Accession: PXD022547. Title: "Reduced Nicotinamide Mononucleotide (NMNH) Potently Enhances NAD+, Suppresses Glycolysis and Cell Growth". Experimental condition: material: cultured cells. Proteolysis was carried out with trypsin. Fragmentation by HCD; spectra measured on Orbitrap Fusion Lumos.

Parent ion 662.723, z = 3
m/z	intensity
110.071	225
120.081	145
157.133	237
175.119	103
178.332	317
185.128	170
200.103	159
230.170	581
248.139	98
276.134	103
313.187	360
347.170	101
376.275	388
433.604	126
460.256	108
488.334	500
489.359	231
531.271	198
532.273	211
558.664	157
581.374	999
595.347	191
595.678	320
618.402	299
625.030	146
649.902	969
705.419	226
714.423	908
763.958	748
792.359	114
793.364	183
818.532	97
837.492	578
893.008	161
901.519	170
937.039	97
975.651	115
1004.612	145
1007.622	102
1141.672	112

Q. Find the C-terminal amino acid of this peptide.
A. K, lysine.

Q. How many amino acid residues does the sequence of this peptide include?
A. Residue count: 12.

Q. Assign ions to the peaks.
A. y5++ (581.374), y6++ (649.902), y7++ (714.423), y8++ (763.958), tag ion (230.170), y9++ (837.492), y4++ (488.334), y1 (376.275), b3 (313.187), y3 (618.402), a2 (157.133), y2 (489.359), y7-H2O++ (705.419), imm(H) (110.071), b2 (185.128), y10++ (901.519), y10-NH3++ (893.008), internal AQ (200.103), y9+++ (558.664), y11+++ (625.030), imm(F) (120.081), y4 (975.651), b4 (460.256), internal QF (276.134), internal AQF (347.170), internal QF-CO (248.139), y11++ (937.039)

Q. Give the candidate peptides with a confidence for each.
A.
#1 LAQFVEHWK[TMT6plex]ELK[TMT6plex], probability 99%